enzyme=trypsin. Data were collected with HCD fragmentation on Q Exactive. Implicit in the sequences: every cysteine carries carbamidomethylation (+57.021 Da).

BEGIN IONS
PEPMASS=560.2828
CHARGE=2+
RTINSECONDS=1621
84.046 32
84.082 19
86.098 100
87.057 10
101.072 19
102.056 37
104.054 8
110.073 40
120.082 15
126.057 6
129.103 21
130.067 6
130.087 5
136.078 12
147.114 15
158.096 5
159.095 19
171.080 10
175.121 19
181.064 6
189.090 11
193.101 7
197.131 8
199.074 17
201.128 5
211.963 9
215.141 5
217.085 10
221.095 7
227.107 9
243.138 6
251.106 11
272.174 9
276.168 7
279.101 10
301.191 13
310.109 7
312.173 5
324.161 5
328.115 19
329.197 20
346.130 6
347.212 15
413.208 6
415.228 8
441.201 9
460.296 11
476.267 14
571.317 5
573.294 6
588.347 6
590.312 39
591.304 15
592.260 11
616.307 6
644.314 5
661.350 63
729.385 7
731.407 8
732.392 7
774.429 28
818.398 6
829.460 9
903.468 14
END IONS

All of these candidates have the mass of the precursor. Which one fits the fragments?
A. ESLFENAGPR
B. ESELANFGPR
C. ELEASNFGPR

Pick B, ESELANFGPR.

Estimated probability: 99%
What each peak is: y1 175.121, y2 272.174, y3 329.197, y4 476.267, y5 590.312, y6 661.350, y7 774.429, b2 217.085, b3 346.130, y1-NH3 158.096, y3-NH3 312.173, b2-H2O 199.074, b3-H2O 328.115, b4-H2O 441.201, a1 102.056, a2 189.090, int EL-CO 215.141, int EL 243.138, imm E-H2O 84.046, imm L/I 86.098, imm N 87.057, imm F 120.082